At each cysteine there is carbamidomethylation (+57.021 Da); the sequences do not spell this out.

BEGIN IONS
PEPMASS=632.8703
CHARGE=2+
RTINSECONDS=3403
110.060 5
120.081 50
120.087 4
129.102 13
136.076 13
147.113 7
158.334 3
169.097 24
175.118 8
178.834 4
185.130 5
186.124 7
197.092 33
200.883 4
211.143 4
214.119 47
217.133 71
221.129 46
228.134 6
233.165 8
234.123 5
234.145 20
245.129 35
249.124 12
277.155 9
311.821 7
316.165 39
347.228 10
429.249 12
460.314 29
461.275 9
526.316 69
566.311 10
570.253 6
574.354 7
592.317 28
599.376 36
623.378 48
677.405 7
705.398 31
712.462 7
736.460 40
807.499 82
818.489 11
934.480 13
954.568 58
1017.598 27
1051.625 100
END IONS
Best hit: VNPFALYLLSK
Chance of being right: 0.99
Competing matches: -
Mods: none
Chemical formula: C62H97N13O15
Calculated mass: 1263.7227 Da
Precursor mass error: +2.6 ppm
Bonds covered: 9 of 10
Species: Homo sapiens
Observed mass: 1263.726 Da
Order not fixed by the main ion series: V1-N2
Annotated peaks: 120.081 = F immonium | 129.102 = y1-18 | 136.076 = Y immonium | 147.113 = y1 | 185.130 = internal AL | 186.124 = a2 | 197.092 = b2-17 | 214.119 = b2 | 217.133 = internal PF-28 | 234.145 = y2 | 245.129 = internal PF | 277.155 = internal LY | 316.165 = internal PFA | 347.228 = y3 | 429.249 = internal PFAL | 460.314 = y4 | 461.275 = internal ALYL | 526.316 = y9^2+ | 592.317 = internal PFALY | 623.378 = y5 | 705.398 = internal PFALYL | 736.460 = y6 | 807.499 = y7 | 954.568 = y8 | 1051.625 = y9

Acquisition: The material is from Homo sapiens. Acquired with HCD fragmentation.